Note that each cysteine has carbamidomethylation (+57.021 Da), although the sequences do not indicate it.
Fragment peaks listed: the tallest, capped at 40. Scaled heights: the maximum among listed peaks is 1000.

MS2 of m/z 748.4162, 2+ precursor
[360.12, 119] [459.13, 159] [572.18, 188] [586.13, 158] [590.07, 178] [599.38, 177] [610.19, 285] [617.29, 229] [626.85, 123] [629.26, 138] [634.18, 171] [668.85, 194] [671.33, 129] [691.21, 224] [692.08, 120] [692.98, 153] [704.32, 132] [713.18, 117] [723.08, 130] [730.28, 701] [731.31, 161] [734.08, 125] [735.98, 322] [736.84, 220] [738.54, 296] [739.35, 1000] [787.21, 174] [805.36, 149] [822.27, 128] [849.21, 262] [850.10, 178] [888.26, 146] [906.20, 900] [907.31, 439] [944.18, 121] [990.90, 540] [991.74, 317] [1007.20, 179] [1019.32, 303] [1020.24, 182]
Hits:
1) YLTVIGGTGAFLGAR [0.99]
Molecular formula: C69H110N18O19 | Theoretical neutral mass: 1494.8195 Da | Backbone bonds with an ion: 7 of 14 | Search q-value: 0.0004 | Measured neutral mass: 1494.818 Da
Annotation:
* 634.18 = y6
* 691.21 = y7
* 849.21 = y9
* 906.20 = y10
* 1019.32 = y11
* 610.19 = y13^2
* 590.07 = b5
* 704.32 = b7
* 805.36 = b8
* 888.26 = y10-H2O
* 459.13 = b4-H2O
* 572.18 = b5-H2O
* 787.21 = b8-H2O
* 739.35 = parent-H2O^2
* 692.08 = y7 isotope
* 850.10 = y9 isotope
* 907.31 = y10 isotope
* 1020.24 = y11 isotope

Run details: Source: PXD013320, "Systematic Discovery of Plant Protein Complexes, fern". The specimen is from Ceratopteris richardii. Sample details: run type: fraction series; material: frond extract; extract: native extract, size exclusion chromatography. enzyme=trypsin. The instrument used was Orbitrap Fusion. Low-resolution MS/MS; allow 0.5 m/z on fragment masses.